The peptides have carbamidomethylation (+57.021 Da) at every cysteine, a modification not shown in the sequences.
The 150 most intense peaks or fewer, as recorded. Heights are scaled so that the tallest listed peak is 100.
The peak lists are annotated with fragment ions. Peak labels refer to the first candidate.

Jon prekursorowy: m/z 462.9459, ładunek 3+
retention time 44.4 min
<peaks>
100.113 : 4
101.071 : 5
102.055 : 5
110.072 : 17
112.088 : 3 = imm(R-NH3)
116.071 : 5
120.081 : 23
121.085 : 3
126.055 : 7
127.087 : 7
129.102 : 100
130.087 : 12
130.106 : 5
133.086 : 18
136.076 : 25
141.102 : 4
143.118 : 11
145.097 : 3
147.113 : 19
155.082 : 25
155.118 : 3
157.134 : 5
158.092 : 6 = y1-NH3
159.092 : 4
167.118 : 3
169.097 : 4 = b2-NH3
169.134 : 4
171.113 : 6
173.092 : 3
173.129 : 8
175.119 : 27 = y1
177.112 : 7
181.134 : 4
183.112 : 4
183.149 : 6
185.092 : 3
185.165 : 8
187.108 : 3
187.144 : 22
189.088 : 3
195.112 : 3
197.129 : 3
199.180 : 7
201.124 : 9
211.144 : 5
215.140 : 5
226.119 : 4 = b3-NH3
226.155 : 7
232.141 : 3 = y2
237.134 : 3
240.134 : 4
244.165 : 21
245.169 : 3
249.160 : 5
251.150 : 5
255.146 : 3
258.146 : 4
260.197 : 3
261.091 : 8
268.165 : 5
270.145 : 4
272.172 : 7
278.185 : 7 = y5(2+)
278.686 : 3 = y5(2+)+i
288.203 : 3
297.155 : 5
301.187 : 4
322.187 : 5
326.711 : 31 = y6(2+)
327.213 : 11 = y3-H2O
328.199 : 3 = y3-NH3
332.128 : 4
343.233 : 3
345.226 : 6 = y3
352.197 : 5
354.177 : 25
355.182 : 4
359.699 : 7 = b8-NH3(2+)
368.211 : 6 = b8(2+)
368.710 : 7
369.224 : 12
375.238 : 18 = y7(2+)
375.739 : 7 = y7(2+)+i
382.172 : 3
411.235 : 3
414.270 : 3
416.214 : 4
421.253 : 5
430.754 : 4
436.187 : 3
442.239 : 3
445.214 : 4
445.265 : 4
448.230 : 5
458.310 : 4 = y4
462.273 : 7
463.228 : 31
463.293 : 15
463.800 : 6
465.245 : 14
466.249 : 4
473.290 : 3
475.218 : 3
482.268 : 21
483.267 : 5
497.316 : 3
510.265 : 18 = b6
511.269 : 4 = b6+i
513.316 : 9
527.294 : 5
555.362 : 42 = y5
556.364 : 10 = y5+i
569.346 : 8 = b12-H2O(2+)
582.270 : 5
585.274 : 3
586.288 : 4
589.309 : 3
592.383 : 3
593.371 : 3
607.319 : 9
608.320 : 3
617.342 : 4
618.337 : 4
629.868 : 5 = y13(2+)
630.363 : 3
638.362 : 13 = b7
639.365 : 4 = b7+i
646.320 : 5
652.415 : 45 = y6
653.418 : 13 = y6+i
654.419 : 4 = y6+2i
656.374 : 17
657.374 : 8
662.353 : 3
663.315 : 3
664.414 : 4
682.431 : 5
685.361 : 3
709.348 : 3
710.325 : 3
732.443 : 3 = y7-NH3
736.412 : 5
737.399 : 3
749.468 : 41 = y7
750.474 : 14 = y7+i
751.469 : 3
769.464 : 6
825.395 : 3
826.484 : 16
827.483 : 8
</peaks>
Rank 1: KGGD(-18.01)GIKPPPIIGR, high, 85%
PTMs: dehydration on D4
Calculated monoisotopic mass: 1385.8143 Da
Precursor error: +1.1 ppm
Share of listed intensity explained: 29%
Protein match: Obg-like ATPase 1 (OLA1, Q9NTK5)
Residues: 5-18
Order not shown by the fragments: G2-I6

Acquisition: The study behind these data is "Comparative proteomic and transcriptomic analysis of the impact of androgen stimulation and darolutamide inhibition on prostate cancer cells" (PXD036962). Source species: Homo sapiens. Sample details: strain: VCaP; material: prostate cancer cell line. The proteins underwent trypsin digestion. Spectra were recorded on Q Exactive Plus using HCD fragmentation.